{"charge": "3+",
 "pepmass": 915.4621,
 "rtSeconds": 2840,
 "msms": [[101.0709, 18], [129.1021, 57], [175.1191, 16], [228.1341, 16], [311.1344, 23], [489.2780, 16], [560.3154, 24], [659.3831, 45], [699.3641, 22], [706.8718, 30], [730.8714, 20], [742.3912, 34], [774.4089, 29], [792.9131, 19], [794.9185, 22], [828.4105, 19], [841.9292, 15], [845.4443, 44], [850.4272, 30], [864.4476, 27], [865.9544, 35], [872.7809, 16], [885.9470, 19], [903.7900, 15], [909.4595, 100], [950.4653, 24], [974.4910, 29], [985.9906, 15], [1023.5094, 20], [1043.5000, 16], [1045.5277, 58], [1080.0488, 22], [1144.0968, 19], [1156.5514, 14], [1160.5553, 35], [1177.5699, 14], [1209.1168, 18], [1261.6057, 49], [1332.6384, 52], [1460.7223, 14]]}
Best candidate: EAQEKLEQAEKKATDAEADVASLNR - 99%
Mods: none
Elemental formula: C113H190N34O45
Calculated monoisotopic mass: 2743.3624 Da
Intensity explained: 82%
Protein: Tropomyosin beta chain (TPM2, P07951)
Organism: Homo sapiens
Measured neutral mass: 2743.364 Da
Stretches of unproven order: E1-E4, Q8-E10, S22-N24
Fragment annotation: 101.0709 -> Imm-Q | 175.1191 -> y1+ | 228.1341 -> int(LN) | 311.1344 -> b3-H2O+ | 489.2780 -> y4+ | 560.3154 -> y5+ | 659.3831 -> y6+ | 699.3641 -> b6+ | 706.8718 -> b12++ | 730.8714 -> y14++ | 742.3912 -> b13++ | 774.4089 -> y7+ | 792.9131 -> b14++ | 794.9185 -> y15++ | 828.4105 -> b7+ | 845.4443 -> y8+ | 850.4272 -> b15++ | 885.9470 -> b16++ | 909.4595 -> precursor-H2O+++ | 950.4653 -> b17++ | 974.4910 -> y9+ | 985.9906 -> b18++ | 1023.5094 -> y19++ | 1043.5000 -> b19++ | 1045.5277 -> y10+ | 1080.0488 -> y20++ | 1144.0968 -> y21++ | 1156.5514 -> b10+ | 1160.5553 -> y11+ | 1261.6057 -> y12+ | 1332.6384 -> y13+ | 1460.7223 -> y14+

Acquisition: organism=Homo sapiens. Sample details: run type: fraction series; material: ureter tissue; clinical group: healthy; extract: whole tissue protein extract, OFFGel isoelectric focusing prefractionation, tryptic digest; method: Q Exactive, 120 min reversed-phase gradient, DDA; fraction: OFFGel fraction 2. The proteins underwent trypsin digestion. Fragmentation = HCD.